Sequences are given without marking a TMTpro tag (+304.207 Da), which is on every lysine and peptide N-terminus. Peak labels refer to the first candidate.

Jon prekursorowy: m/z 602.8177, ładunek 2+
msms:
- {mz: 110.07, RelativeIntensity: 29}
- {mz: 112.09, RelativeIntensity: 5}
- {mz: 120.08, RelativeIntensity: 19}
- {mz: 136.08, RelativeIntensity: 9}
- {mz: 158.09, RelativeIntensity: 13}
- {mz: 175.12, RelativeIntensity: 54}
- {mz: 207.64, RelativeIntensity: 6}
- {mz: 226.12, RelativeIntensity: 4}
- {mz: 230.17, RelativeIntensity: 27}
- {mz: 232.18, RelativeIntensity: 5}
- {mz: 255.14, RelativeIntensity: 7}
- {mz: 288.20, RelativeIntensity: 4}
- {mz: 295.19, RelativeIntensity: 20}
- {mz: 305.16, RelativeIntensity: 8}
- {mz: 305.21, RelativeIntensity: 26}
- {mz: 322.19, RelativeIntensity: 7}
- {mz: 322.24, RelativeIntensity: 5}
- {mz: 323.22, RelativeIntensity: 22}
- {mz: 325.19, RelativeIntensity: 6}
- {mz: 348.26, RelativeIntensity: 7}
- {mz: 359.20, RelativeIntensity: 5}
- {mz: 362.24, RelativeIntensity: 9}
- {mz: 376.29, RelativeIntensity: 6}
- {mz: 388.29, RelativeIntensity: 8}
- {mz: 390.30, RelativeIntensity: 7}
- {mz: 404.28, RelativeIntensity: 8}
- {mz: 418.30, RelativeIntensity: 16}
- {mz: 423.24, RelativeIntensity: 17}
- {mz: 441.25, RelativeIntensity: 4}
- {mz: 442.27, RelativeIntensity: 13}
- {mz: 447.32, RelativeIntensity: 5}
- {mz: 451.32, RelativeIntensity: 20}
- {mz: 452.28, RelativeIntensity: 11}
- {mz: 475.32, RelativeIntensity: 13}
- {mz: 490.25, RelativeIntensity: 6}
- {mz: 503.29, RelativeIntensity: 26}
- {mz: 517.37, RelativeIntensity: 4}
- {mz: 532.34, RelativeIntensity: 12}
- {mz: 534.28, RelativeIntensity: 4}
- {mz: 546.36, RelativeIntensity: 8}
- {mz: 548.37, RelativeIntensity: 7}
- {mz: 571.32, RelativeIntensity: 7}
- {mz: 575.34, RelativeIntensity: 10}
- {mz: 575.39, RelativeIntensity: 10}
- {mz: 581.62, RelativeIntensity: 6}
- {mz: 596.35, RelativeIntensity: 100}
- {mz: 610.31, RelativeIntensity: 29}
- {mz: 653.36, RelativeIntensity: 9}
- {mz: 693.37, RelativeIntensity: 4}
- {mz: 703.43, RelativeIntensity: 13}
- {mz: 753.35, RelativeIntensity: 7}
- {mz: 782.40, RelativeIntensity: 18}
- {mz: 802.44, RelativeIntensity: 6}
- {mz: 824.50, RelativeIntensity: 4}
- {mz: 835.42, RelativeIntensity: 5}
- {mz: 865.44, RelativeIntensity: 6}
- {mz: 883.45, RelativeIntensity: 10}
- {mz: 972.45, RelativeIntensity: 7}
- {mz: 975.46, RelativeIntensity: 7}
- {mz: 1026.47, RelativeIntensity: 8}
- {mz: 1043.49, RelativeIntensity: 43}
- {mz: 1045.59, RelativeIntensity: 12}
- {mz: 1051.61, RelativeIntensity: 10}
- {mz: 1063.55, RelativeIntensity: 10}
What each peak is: imm. R-NH3 112.09, imm. F 120.08, y1-NH3 158.09, y1 175.12, y2-NH3 305.16, intact tag 305.21, y2 322.19, y3 423.24, b1 452.28, b3 653.36, y6 753.35, b4 782.40, b5-H2O 865.44, b5 883.45
Proposed sequence: FSNETFR (confident)
Calculated mass: 1203.6209 Da
Explained intensity: 25%
Protein match: Sterile alpha motif domain-containing protein 9-like (Samd9l, Q69Z37)
Location: 213-219
Protein's organism: Mus musculus
Precursor neutral mass: 1203.621 Da
Stretches of unproven order: S2-N3

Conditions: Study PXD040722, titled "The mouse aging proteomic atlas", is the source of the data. The analysed material came from Mus musculus. Recorded for this sample: strain: C57BL/6J; genotype: wild type; mixed in run: ages 6, 15, 24 and 30 months. The enzyme used for digestion was trypsin. The instrument was Orbitrap Fusion Lumos.